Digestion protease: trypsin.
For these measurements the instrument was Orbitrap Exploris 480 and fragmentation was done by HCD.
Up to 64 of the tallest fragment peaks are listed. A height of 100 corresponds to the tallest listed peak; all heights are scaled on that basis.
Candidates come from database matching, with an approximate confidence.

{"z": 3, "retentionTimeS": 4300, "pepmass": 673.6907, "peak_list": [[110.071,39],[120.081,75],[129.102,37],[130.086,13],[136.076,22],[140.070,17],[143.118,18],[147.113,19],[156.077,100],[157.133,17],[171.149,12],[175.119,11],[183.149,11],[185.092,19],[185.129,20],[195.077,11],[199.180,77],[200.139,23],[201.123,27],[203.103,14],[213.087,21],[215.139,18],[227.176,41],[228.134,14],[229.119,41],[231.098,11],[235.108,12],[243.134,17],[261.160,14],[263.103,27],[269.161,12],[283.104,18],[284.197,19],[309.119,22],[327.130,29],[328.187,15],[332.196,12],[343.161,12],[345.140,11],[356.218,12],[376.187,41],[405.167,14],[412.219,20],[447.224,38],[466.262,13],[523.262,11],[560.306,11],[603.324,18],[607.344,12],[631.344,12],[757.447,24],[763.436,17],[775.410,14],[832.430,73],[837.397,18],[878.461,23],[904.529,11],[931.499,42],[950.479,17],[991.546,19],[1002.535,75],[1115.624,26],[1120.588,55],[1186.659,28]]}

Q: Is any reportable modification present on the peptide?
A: No, nothing to report.

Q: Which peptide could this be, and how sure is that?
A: ETNIDFLAIAVGTAHGVYK
Confidence: high, 99%

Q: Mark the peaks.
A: 1002.54 y10; 120.08 F immonium; 832.43 y8; 931.50 y9; 376.19 int(IDF); 110.07 H immonium; 447.22 int(DFLA); 129.10 y1-H2O; 327.13 b3-H2O; 1186.66 y12; 1115.62 y11; 136.08 Y immonium; 213.09 b2-H2O; 147.11 y1; 284.20 int(IAV); 603.32 y5; 228.13 int(AVG); 775.41 y7; 203.10 a2; 130.09 y1-NH3; 466.26 y4; 343.16 int(NID); 332.20 int(FLA); 345.14 b3; 231.10 b2

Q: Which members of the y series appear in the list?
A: y1, y4, y5, y7, y8, y9, y10, y11 and y12.

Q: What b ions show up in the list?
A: b2 and b3.

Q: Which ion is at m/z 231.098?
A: That peak, m/z 231.098, is b2: the first 2 residues (ET), charge 1+.